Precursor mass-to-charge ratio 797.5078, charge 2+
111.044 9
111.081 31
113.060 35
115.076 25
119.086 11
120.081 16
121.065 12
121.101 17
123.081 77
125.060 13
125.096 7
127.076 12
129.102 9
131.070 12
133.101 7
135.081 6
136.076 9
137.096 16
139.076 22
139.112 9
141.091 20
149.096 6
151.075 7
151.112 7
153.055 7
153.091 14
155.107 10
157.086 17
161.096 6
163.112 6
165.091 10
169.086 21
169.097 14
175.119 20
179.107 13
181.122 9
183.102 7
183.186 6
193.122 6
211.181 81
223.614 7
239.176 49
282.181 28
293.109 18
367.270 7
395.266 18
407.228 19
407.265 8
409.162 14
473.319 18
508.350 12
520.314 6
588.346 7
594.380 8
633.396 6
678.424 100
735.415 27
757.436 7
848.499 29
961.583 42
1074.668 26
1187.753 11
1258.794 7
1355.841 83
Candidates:
1. [Delta:H(2)C(2)]-IVPALILLFDGLKR (confidence 0.75)
Neutral mass: 1593.001 Da
Peak identities:
- 120.08: immonium F
- 169.10: internal PA
- 175.12: y1
- 211.18: a2
- 239.18: b2
- 282.18: internal PAL
- 395.27: internal PALI
- 407.27: b4
- 473.32: y4
- 508.35: internal PALIL
- 588.35: y5
- 594.38: y10(2+)
- 678.42: y12(2+)
- 735.42: y6
- 848.50: y7
- 961.58: y8
- 1074.67: y9
- 1187.75: y10
- 1258.79: y11
- 1355.84: y12

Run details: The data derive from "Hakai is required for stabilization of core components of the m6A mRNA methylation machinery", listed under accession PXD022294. Derived from Drosophila melanogaster. Conditions of this sample: strain: S2R+; material: cells; genotype: control knockdown (lacZ dsRNA). The sample was digested using trypsin. Instrument and fragmentation method: Q Exactive Plus, HCD.